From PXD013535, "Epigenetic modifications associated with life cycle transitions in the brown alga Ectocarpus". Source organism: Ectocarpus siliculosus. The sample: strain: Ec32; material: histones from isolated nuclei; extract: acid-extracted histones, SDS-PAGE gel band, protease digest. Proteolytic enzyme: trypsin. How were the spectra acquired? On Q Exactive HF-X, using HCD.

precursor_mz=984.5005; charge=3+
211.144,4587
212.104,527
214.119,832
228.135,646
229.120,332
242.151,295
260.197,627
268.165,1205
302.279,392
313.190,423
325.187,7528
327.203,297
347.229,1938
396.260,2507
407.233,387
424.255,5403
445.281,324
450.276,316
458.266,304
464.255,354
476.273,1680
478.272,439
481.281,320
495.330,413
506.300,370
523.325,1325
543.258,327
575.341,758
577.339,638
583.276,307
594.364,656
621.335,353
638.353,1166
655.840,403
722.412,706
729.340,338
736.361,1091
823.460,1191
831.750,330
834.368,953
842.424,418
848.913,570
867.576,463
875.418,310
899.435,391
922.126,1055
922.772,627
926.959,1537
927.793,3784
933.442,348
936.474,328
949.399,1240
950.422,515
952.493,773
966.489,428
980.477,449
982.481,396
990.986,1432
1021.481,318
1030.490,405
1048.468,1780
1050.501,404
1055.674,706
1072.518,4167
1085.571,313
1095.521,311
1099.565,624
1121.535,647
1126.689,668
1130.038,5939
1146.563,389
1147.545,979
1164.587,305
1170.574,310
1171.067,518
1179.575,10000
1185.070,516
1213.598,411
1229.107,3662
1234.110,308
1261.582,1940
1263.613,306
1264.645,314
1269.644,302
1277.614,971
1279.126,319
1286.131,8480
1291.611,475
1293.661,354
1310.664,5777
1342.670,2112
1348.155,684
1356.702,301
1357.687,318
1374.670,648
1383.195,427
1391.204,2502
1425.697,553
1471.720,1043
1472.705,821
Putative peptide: GIPLNVVDYQGVRDDPNFETFVESLK
Assignment confidence: very strong, 99%
PTMs: none
Formula: C133H203N33O43
Theoretical neutral mass: 2950.4713 Da
Precursor error: +2.9 ppm
From protein: DUF547 domain-containing protein (Esi_0100_0095, D8LCC9)
Protein positions: 64-89
Protein's organism: Ectocarpus siliculosus
Precursor neutral mass: 2950.480 Da
Stretches of unproven order: G1-I2, G11-V12, R13-D14, L25-K26
Annotated peaks:
- y2, 260.197
- y3, 347.229
- y4, 476.273
- y5, 575.341
- y6, 722.412
- y7, 823.460
- y8, 952.493
- y10, 1213.598
- y11, 1310.664
- y11++, 655.840
- y12, 1425.697
- y14++, 848.913
- y17++, 990.986
- y18++, 1072.518
- y19++, 1130.038
- y20++, 1179.575
- y21++, 1229.107
- y22++, 1286.131
- y23++, 1342.670
- y24++, 1391.204
- y24+++, 927.793
- b3, 268.165
- b6, 594.364
- b10, 1099.565
- b17++, 926.959
- y4-H2O, 458.266
- y11-NH3, 1293.661
- y17-NH3++, 982.481
- y19-NH3++, 1121.535
- y20-H2O++, 1170.574
- y20-NH3++, 1171.067
- y22-NH3++, 1277.614
- b5-NH3, 478.272
- b6-NH3, 577.339
- internal-IP, 211.144
- internal-PN, 212.104
- internal-NV, 214.119
- internal-LN, 228.135
- internal-VE, 229.120
- internal-NVV, 313.190
- internal-PLN, 325.187
- internal-LNV, 327.203
- internal-PLNV, 424.255
- internal-PLNVV, 523.325
- internal-PLNVVD, 638.353